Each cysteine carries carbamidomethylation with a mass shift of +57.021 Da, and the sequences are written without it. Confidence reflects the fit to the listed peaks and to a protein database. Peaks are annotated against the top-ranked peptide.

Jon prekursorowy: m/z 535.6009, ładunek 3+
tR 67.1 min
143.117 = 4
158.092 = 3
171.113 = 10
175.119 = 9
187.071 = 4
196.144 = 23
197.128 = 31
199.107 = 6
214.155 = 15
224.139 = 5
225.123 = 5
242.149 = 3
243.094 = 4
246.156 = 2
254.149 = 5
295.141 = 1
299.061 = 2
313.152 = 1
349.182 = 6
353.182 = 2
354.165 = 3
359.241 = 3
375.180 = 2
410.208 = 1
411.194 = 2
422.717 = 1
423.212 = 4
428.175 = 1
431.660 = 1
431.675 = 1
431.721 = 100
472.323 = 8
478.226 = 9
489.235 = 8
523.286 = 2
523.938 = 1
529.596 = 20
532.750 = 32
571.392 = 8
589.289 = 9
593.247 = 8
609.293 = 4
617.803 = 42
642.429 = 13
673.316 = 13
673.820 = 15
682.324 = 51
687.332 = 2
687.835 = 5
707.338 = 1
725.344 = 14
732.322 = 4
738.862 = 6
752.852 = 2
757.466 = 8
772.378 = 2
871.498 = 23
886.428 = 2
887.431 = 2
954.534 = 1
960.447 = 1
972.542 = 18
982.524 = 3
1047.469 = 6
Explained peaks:
175.119	y1 +R
349.182	y3 +SS
478.226	y4 +E
593.247	y5 +D
375.180	y6 2+ +R
431.721	y7 2+ +I
489.235	y8 2+ +D
532.750	y9 2+ +S
589.289	y10 2+ +I
617.803	y11 2+ +G
682.324	y12 2+ +E
738.862	y13 2+ +I
242.149	b2 +QI
158.092	y1-NH3
732.322	y6-NH3
422.717	y7-H2O 2+
423.212	y7-NH3 2+
1047.469	y9-NH3
609.293	y11-NH3 2+
673.316	y12-H2O 2+
224.139	b2-H2O
225.123	b2-NH3
353.182	b3-H2O
354.165	b3-NH3
523.286	b5-H2O
725.344	b7-H2O
214.155	a2
529.596	p-H2O 3+
143.117	internal-GI-CO
171.113	internal-GI
187.071	internal-EG
673.820	y12-H2O 2+ M+1
Peptide: QIEGISDIRDESSR
Confidence: 99%
Error: +0.4 ppm
Explained intensity: 69%
Backbone bonds with an ion: 12 of 13
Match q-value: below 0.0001
Protein: DNA gyrase subunit A (gyrA, A0A150WQX8)
Position in protein: 285-298

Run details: Experimental condition: organism: Bdellovibrio bacteriovorus; material: cells; extract: whole cell extract; method: Q Exactive, HCD, 120 min gradient. Digested with trypsin. The peptide ions were fragmented by HCD.